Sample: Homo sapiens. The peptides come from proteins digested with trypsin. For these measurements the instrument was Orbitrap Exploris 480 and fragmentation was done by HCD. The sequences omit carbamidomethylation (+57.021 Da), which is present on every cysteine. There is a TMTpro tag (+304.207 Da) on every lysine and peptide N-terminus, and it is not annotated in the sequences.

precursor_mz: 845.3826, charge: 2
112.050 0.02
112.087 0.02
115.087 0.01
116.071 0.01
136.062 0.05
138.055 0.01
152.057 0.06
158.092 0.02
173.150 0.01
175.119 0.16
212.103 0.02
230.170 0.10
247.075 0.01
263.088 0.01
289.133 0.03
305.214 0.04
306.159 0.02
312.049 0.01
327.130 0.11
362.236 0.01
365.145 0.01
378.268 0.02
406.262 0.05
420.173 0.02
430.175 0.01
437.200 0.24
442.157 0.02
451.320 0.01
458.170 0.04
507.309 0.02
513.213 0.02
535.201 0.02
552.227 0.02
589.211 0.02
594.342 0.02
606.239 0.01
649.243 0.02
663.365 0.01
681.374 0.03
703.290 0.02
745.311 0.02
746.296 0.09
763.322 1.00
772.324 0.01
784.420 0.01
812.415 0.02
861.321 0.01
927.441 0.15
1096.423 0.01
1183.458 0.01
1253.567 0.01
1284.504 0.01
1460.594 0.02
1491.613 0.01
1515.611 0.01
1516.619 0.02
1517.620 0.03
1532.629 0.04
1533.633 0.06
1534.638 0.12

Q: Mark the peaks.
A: y1+ = 175.12 | y2+ = 306.16 | y3+ = 437.20 | y4+ = 552.23 | y6+ = 763.32 | y9+ = 1096.42 | y10+ = 1183.46 | y11+ = 1284.50 | b1+ = 406.26 | b2+ = 507.31 | b3+ = 594.34 | b4+ = 681.37 | b5+ = 812.42 | b6+ = 927.44 | b9+ = 1253.57 | y1-NH3+ = 158.09 | y2-NH3+ = 289.13 | y3-NH3+ = 420.17 | y4-NH3+ = 535.20 | y5-NH3+ = 649.24 | y6-H2O+ = 745.31 | y6-NH3+ = 746.30 | y7-NH3+ = 861.32 | b4-H2O+ = 663.37 | a1+ = 378.27 | a5+ = 784.42 | PN internal = 212.10 | MD internal = 247.08 | MM internal = 263.09 | DPN internal = 327.13 | DPND internal = 442.16 | MDPN internal = 458.17 | PNDMM internal = 589.21 | immonium R-NH3 = 112.09 | whole tag = 305.21

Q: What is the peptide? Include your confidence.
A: TTSSMDPNDMMR (confident, 99%)

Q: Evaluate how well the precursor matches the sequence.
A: The calculated m/z comes out at 845.3819, for an error of +0.8 ppm.

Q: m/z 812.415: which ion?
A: The peak at m/z 812.415 is assigned to b5+, which represents the first 5 residues (TTSSM), charge 1+.

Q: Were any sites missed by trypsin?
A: There are none.

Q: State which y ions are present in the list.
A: y1, y2, y3, y4, y6, y9, y10 and y11.